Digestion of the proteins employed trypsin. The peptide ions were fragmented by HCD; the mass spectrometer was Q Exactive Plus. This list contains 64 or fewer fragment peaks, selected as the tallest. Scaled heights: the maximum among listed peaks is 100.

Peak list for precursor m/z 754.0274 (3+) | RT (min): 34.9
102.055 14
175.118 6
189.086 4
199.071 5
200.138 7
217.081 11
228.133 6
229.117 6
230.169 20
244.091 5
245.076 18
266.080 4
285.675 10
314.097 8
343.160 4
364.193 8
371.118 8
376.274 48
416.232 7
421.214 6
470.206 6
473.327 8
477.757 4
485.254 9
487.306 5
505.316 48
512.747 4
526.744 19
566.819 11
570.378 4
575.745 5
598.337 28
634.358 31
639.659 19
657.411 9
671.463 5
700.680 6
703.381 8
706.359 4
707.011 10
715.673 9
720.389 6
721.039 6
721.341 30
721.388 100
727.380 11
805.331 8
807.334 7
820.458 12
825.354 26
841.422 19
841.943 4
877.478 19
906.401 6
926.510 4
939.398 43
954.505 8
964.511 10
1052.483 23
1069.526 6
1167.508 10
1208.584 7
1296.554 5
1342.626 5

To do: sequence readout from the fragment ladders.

Charge 3+ and m/z 754.0274 put the neutral mass of the precursor at 2259.060 Da.

The y ions, taken from the C-terminus, build up from water plus a proton (19.018):
y1 376.274: +357.256 = K(+229.16)
y2 505.316: +129.042 = E
y3 634.358: +129.042 = E
y4 721.388: +87.030 = S
y5 820.458: +99.070 = V
y6 877.478: +57.020 = G
y7 964.511: +87.033 = S
y9 1208.584: +244.073 = tentatively D + E, or M(+15.99) + P, order unknown
Taking the last y ion from MH+ leaves 1051.48 = unidentified residues

b ions: N-terminus first, starting mass one proton (1.007):
b 416.232: +415.225 = tentatively W, or A + D, or E + G, after taking off the terminal +229.16, order unknown
b 825.354: +409.122 = unidentified residues
b 939.398: +114.044 = N
b 1052.483: +113.085 = L/I
b 1167.508: +115.025 = D
b 1296.554: +129.046 = E

From these steps alone: {415.225}{409.122}NLDESGVSEEK[TMT6plex]. Mass does not tell L from I, so L stands for either.

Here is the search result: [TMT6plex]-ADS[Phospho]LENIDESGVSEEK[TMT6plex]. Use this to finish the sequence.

415.225 = [TMT6plex]-AD (calculated 415.227)
409.122 = S[Phospho]LE (calculated 409.125)
Its calculated mass is 2259.056 Da, and the precursor gives 2259.060.

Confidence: 99%
Ions assigned: 376.27 is y1, 505.32 is y2, 634.36 is y3, 721.39 is y4, 820.46 is y5, 877.48 is y6, 964.51 is y7, 1208.58 is y9, 416.23 is b2, 825.35 is b5, 939.40 is b6, 1052.48 is b7, 1167.51 is b8, 1296.55 is b9, 487.31 is y2-H2O, 703.38 is y4-H2O, 485.25 is b3-H3PO4, 598.34 is b4-H3PO4, 727.38 is b5-H3PO4, 841.42 is b6-H3PO4, 954.51 is b7-H3PO4, 1069.53 is b8-H3PO4, 1342.63 is b11-H3PO4, 189.09 is internal-ES-CO, 199.07 is internal-ES-H2O, 200.14 is internal-NI-CO, 217.08 is internal-ES, 228.13 is internal-NI, 229.12 is internal-ID, 244.09 is internal-EN, 245.08 is internal-DE, 343.16 is internal-NID, 102.06 is imm(E), 230.17 is tag ion